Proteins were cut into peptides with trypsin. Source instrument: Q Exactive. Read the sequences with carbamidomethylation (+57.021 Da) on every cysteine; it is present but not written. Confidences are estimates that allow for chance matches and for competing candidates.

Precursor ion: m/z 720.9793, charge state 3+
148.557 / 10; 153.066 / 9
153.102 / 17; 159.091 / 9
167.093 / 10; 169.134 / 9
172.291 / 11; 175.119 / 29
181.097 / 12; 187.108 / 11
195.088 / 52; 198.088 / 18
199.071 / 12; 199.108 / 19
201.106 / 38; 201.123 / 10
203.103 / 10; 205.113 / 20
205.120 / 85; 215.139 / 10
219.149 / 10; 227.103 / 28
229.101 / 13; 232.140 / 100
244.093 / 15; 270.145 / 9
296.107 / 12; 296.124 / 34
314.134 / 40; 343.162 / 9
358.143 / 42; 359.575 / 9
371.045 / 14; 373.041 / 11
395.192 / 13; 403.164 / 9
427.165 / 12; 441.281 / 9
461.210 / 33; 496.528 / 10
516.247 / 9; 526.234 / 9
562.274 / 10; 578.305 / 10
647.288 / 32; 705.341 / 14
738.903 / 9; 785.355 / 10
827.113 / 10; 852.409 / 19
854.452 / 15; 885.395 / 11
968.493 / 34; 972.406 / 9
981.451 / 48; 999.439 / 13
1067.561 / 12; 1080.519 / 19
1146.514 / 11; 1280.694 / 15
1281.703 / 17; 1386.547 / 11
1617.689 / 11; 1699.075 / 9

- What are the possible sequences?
  MPESVPMENFNTHWNDGR - firm, 99%

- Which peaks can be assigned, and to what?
  - 159.091: imm. W
- 175.119: y1
- 201.106: a2
- 229.101: b2
- 232.140: y2
- 296.124: internal-PES-H2O
- 314.134: internal-PES
- 358.143: b3
- 427.165: b4-H2O
- 461.210: y4
- 526.234: b5-H2O
- 647.288: y5
- 885.395: y7
- 999.439: y8
- 1146.514: y9
- 1617.689: y13